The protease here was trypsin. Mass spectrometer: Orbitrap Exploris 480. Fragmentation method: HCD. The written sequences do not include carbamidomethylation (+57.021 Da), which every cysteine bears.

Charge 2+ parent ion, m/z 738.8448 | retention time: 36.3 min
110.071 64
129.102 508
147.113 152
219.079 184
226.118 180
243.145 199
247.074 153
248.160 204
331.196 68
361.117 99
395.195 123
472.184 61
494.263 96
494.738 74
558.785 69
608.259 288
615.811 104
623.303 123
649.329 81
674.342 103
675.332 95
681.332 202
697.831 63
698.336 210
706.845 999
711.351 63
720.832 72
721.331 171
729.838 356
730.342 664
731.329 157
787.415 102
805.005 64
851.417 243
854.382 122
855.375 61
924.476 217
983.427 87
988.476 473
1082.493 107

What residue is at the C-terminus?
That is lysine (K).

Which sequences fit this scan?
- DMNKHIDEVM(ox)TK (confidence 0.99)

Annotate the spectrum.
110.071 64 immonium H
129.102 508 y(1)-H2O
147.113 152 y(1)
219.079 184 a(2)
226.118 180 ?
243.145 199 internal NK
247.074 153 b(2)
248.160 204 y(2)
331.196 68 y(3)-CH4SO
361.117 99 b(3)
395.195 123 y(3)
472.184 61 b(4)-NH3
494.263 96 y(4)
494.738 74 y(8)++
558.785 69 y(9)++
608.259 288 b(5)-H2O
615.811 104 y(10)++
623.303 123 y(5)
649.329 81 y(11)-CH4SO++
674.342 103 ?
675.332 95 ?
681.332 202 y(11)++
697.831 63 ?
698.336 210 ?
706.845 999 p-CH4SO++
711.351 63 ?
720.832 72 ?
721.331 171 ?
729.838 356 p-H2O++
730.342 664 ?
731.329 157 ?
787.415 102 y(7)-CH4SO
805.005 64 ?
851.417 243 y(7)
854.382 122 b(7)
855.375 61 ?
924.476 217 y(8)-CH4SO
983.427 87 b(8)
988.476 473 y(8)
1082.493 107 b(9)

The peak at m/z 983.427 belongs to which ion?
The signal at m/z 983.427 is annotated b(8): the first 8 residues (DMNKHIDE), charge 1+.

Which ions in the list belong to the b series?
b2, b3, b7, b8 and b9.

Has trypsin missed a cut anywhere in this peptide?
1, after K4.